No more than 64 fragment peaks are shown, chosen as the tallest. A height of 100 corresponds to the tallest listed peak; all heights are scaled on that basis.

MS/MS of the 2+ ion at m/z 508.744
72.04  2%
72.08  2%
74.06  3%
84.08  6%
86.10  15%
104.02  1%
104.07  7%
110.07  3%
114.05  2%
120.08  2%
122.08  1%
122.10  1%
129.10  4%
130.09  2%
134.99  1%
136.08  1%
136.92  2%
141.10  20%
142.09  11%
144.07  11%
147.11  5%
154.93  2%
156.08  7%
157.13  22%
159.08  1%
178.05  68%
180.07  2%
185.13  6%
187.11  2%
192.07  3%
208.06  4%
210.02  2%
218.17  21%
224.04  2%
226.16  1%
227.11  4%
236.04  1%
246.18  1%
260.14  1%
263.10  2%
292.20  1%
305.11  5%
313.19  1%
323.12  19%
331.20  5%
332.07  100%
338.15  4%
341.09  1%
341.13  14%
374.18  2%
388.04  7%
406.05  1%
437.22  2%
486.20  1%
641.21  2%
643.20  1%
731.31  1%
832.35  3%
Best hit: AITGDNAFAH (65%); anything else (35%)
Identified fragments:
156.08 → y1
227.11 → y2
374.18 → y3
731.31 → y7
832.35 → y8
185.13 → b2
157.13 → a2
74.06 → immonium T
86.10 → immonium L/I
110.07 → immonium H
120.08 → immonium F

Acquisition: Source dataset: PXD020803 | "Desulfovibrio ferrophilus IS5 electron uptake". The sample under study is from Desulfovibrio ferrophilus. Recorded for this sample: strain: IS5; material: whole cells. The proteins underwent trypsin digestion. The mass spectrometer used for acquisition was Q Exactive HF.